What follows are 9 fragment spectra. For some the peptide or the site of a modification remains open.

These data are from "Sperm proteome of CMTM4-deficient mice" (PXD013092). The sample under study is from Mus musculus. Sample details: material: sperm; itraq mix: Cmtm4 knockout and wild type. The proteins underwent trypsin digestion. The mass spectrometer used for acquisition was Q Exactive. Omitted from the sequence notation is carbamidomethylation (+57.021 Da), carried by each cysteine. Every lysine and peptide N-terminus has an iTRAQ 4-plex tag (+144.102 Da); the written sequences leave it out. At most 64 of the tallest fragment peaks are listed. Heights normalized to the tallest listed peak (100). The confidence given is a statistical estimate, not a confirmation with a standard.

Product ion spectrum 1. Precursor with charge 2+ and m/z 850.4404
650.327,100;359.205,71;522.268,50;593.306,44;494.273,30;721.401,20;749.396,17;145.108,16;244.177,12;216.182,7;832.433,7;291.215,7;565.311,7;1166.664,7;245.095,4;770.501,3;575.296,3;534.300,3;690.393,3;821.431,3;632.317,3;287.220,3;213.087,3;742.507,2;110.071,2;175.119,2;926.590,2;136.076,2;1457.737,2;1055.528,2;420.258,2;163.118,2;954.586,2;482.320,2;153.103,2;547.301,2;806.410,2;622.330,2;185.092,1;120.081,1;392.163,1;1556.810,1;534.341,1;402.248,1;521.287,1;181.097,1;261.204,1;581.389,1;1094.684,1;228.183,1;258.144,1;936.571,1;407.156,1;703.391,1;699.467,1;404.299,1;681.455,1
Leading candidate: no reliable match

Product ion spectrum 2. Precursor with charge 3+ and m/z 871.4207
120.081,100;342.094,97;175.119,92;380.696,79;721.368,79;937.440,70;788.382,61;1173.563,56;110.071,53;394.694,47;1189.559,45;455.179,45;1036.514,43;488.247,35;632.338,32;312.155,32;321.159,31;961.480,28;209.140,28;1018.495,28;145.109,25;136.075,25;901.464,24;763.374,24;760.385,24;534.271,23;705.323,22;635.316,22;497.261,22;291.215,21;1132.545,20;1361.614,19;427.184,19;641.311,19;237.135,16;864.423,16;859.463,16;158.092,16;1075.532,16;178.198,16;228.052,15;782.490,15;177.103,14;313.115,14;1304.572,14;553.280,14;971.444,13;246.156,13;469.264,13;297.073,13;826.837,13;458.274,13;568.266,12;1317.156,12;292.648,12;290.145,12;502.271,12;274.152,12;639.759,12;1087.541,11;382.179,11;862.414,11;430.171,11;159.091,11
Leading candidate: unknown

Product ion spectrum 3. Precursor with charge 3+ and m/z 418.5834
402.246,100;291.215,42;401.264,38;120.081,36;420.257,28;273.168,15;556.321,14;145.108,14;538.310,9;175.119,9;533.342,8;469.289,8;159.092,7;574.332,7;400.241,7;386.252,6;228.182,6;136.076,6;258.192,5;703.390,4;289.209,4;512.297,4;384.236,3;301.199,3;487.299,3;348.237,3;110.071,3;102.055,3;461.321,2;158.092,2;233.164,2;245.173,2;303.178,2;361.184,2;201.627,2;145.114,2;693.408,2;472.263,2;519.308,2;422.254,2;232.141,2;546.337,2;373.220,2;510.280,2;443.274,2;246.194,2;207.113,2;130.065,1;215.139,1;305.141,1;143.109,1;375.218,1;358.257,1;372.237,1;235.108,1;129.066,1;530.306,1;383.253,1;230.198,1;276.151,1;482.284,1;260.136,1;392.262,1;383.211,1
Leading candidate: QLTSFIEK
Posterior probability: 0.95
Monoisotopic mass: 1252.7271 Da
Mass error: +1.0 ppm
Intensity explained: 67%
Bond coverage: 7 of 7
Peak assignments: 102.055 Imm-E | 120.081 Imm-F | 145.108 tag ion | 201.627 y2-H2O^2+ | 207.113 internal-SF-CO | 215.139 internal-LT | 235.108 internal-SF | 245.173 a1 | 273.168 b1 | 291.215 y1 | 358.257 a2 | 375.218 y5-H2O^2+ | 386.252 b2 | 402.246 y2-H2O | 420.257 y2 | 469.289 b3-H2O | 482.284 y7-H2O^2+ | 487.299 b3 | 533.342 y3 | 546.337 a4 | 556.321 b4-H2O | 574.332 b4 | 703.390 b5-H2O

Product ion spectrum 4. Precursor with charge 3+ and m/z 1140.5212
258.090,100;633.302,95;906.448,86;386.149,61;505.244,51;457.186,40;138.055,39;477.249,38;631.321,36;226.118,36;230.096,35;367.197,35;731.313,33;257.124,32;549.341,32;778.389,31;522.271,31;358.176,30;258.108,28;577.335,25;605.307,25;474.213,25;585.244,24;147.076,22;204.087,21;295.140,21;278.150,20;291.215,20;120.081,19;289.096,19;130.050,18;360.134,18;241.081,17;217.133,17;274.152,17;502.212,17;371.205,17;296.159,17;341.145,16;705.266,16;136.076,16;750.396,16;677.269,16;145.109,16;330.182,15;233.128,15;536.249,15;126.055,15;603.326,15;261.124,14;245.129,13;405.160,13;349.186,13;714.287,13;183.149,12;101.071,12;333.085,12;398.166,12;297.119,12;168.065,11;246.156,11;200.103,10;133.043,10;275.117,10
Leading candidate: no peptide assigned

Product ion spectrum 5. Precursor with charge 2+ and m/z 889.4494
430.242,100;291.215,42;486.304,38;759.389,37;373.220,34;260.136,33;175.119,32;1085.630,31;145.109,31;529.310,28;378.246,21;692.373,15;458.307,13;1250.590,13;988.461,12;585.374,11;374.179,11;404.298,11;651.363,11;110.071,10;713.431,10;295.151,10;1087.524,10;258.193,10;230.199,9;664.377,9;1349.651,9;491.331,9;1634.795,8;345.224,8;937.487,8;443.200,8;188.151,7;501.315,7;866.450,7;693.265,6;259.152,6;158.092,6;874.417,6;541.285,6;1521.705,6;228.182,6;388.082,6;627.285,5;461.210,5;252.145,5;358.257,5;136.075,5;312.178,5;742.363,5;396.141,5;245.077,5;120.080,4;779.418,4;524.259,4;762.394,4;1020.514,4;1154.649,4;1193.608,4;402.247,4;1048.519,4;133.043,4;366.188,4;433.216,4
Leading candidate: DIIDESGQHNFSK
Posterior probability: 0.75
Peak assignments: 110.071 Imm-H | 120.080 Imm-F | 145.109 tag ion | 260.136 b1 | 291.215 y1 | 345.224 a2 | 373.220 b2 | 378.246 y2 | 458.307 a3 | 486.304 b3 | 759.389 y5-NH3 | 1048.519 y8

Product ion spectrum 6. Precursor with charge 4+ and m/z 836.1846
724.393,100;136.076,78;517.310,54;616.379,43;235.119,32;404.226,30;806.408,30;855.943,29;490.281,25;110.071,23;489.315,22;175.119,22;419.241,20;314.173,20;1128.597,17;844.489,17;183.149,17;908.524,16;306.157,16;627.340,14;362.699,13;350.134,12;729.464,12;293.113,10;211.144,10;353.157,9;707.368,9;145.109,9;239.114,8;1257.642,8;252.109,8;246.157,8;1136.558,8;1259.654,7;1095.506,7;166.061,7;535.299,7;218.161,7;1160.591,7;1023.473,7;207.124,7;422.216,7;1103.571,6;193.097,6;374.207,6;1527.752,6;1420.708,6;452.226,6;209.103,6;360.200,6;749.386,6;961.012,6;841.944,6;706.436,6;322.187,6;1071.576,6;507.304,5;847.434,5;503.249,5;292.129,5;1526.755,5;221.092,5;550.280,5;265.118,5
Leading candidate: not identified

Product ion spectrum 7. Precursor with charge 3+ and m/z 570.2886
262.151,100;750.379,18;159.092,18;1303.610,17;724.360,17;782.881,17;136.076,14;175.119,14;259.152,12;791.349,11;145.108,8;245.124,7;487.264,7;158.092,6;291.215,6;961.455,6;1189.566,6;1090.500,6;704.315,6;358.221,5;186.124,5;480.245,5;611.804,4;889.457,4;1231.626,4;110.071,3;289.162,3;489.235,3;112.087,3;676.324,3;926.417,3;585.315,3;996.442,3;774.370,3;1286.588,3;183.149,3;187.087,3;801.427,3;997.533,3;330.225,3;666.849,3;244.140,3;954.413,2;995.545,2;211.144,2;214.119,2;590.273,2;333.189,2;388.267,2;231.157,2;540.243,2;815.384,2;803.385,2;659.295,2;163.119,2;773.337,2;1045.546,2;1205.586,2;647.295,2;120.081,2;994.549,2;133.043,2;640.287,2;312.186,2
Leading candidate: unknown

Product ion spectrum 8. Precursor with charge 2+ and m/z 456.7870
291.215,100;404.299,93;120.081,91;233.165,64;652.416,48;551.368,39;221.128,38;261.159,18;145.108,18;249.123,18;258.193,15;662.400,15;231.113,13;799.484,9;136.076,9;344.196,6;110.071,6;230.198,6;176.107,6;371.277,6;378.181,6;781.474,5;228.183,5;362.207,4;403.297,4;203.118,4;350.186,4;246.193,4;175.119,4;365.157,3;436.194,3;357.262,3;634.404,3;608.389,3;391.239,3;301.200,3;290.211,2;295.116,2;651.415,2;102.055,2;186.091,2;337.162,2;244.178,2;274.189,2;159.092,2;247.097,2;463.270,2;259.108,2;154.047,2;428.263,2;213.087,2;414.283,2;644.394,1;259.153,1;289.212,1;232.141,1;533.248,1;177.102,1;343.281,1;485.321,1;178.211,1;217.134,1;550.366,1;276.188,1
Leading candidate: unassigned

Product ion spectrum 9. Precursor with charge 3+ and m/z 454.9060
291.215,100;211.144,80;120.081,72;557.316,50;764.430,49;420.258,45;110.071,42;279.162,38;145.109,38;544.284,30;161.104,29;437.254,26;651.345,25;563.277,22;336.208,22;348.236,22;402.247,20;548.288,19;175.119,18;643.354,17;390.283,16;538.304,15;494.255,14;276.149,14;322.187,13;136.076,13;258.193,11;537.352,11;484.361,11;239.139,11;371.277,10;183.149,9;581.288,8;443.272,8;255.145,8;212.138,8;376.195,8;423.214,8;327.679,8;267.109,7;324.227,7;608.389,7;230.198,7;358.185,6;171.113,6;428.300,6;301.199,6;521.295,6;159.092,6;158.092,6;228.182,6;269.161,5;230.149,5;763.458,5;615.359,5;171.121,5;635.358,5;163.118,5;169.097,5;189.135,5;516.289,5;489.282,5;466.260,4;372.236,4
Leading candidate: none found